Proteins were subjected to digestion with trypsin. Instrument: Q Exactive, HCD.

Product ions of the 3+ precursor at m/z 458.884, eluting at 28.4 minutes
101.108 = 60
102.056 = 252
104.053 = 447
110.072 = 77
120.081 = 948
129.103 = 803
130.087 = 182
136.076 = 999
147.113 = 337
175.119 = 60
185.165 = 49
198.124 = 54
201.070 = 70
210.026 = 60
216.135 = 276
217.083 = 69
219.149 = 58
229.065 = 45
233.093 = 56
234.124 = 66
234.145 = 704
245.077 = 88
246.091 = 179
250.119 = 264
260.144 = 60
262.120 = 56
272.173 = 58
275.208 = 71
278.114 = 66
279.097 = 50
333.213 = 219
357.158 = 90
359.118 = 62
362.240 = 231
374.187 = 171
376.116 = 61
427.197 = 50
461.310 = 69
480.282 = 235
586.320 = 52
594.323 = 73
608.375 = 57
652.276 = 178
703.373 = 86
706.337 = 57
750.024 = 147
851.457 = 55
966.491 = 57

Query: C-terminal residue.
Lysine, i.e. K.

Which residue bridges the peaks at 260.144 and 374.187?
The interval measures 114.043 and matches asparagine (N), residue mass 114.043.

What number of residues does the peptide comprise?
The peptide is 11 residues long.

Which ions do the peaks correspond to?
{"101.108": "a1", "102.056": "imm E", "104.053": "imm M", "120.081": "imm F", "129.103": "y1-H2O", "130.087": "y1-NH3", "136.076": "imm Y", "147.113": "y1", "216.135": "y2-H2O", "217.083": "int(DE-CO)", "234.124": "int(NF-CO)", "234.145": "y2", "245.077": "int(DE)", "246.091": "int(MN)", "250.119": "int(NY-CO)", "260.144": "b2", "262.120": "int(NF)", "278.114": "int(NY)", "279.097": "int(YD)", "333.213": "y3", "357.158": "b3-NH3", "359.118": "int(DEN)", "374.187": "b3", "480.282": "y4", "594.323": "y5", "652.276": "b5", "706.337": "y6-NH3"}

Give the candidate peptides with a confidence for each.
KMNYDENFVSK (99%)

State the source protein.
EF-hand domain-containing protein (A0A1I8GCD0), residues 30 to 40.

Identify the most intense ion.
m/z 136.076 is due to imm Y, that is, the immonium ion of tyrosine.

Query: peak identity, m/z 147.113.
For m/z 147.113, the assignment is y1: the last residue (K), charge 1+.

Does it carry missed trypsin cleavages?
The chain stayed uncut after K1, which makes 1.